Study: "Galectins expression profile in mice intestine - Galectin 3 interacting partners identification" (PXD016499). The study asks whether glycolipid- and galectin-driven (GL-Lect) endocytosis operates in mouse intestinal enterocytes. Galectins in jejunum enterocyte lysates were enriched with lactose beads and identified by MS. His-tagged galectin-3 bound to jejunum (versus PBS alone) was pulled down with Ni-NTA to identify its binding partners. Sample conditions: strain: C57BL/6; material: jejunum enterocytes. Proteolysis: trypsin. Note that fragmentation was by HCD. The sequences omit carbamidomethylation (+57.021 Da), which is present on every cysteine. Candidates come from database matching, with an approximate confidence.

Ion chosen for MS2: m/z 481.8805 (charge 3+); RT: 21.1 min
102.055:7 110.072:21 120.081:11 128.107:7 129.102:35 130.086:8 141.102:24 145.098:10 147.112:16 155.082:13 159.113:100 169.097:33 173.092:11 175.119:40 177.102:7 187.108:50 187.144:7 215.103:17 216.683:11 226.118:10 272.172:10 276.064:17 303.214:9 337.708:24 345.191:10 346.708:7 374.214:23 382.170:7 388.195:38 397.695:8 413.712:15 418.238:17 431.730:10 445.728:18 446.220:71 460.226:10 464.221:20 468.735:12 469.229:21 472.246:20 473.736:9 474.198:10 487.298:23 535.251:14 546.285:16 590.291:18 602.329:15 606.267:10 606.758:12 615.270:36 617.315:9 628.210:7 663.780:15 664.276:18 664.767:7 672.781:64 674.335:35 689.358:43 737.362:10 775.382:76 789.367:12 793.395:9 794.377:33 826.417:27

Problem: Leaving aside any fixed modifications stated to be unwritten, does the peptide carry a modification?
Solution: Nope.

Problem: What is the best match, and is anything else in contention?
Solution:
- VDCDQHSDIAQR | 99%

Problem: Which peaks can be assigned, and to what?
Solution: 110.072 (H immonium), 175.119 (y1), 187.108 (a2), 215.103 (b2), 374.214 (y3), 413.712 (y7^2+), 468.735 (y8-H2O^2+), 469.229 (y8-NH3^2+), 487.298 (y4), 535.251 (y9^2+), 602.329 (y5), 606.267 (y10-H2O^2+), 606.758 (y10-NH3^2+), 615.270 (y10^2+), 663.780 (y11-H2O^2+), 664.276 (y11-NH3^2+), 672.781 (y11^2+), 689.358 (y6), 826.417 (y7)

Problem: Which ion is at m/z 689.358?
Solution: m/z 689.358 is identified as y6, representing the last 6 residues (SDIAQR), charge 1+.

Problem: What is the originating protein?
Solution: Endoplasmic reticulum resident protein 44 (Erp44, Q9D1Q6), residues 90 to 101.